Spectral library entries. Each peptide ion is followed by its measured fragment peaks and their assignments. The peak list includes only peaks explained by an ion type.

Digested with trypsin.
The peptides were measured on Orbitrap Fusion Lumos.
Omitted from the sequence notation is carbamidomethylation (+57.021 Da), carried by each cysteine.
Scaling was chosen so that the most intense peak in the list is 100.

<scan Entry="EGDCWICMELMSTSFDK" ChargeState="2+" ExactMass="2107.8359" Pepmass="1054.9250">
<m_z>1348.567 684.317 928.443 496.240 1461.641 815.352 597.289 133.043 534.205 409.208 319.124 421.122 347.117 284.087 262.139 159.091 444.115 1057.474 462.134 1188.520 276.065 147.112 630.195 292.079 666.311 904.379 648.202 129.102 333.085 620.217</m_z>
<int>100.0 88.1 65.7 58.7 48.2 43.8 43.3 36.7 33.5 29.5 29.0 28.8 26.7 26.4 26.1 25.2 21.6 19.9 19.9 18.4 18.3 17.4 15.2 12.1 12.0 11.8 11.8 11.3 11.3 11.1</int>
<ion>"y11" "y6" "y8" "y4" "y12" "y7" "y5" "immonium C(cam)" "ICME internal" "y3" "CW-CO internal" "CME internal" "CW internal" "b3-H2O" "y2" "immonium W" "b4-H2O" "y9" "b4" "y10" "DC internal" "y1" "b5-H2O" "CM internal" "y6-H2O" "y14++" "b5" "y1-H2O" "GDC internal" "a5"</ion>
</scan>
Chance of being right: 99%

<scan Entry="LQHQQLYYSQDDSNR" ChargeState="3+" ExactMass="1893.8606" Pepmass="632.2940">
<m_z>136.075 821.337 984.400 606.244 748.410 734.304 376.192 635.325 491.219 911.471 720.411 717.281 507.267 716.295 883.476 379.209 266.124 216.097 804.313 394.184 175.119 1147.464 618.300 110.071 966.391 894.444 731.382 967.380</m_z>
<int>100.0 95.8 65.0 55.1 40.9 38.5 38.0 37.5 30.3 25.3 22.5 20.4 16.5 13.4 13.3 11.9 10.9 10.8 9.8 9.2 9.1 8.9 8.2 7.0 6.8 6.7 6.6 6.2</int>
<ion>"immonium Y" "y7" "y8" "y5" "b6" "y6" "y3" "b5" "y4" "b7" "a6" "y6-NH3" "b4" "y6-H2O" "a7" "b3" "QH internal" "SQ internal" "y7-NH3" "QHQ internal" "y1" "y9" "b5-NH3" "immonium H" "y8-H2O" "b7-NH3" "b6-NH3" "y8-NH3"</ion>
</scan>
Chance of being right: 99%

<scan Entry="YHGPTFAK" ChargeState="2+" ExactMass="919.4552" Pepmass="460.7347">
<m_z>620.340 757.399 110.071 147.112 129.102 301.129 136.075 273.134 130.086 120.080 218.151 200.139</m_z>
<int>100.0 97.1 94.2 80.7 77.9 73.5 57.5 30.5 28.7 27.0 21.4 18.0</int>
<ion>"y6" "y7" "immonium H" "y1" "y1-H2O" "b2" "immonium Y" "a2" "y1-NH3" "immonium F" "y2" "y2-H2O"</ion>
</scan>
Chance of being right: 99%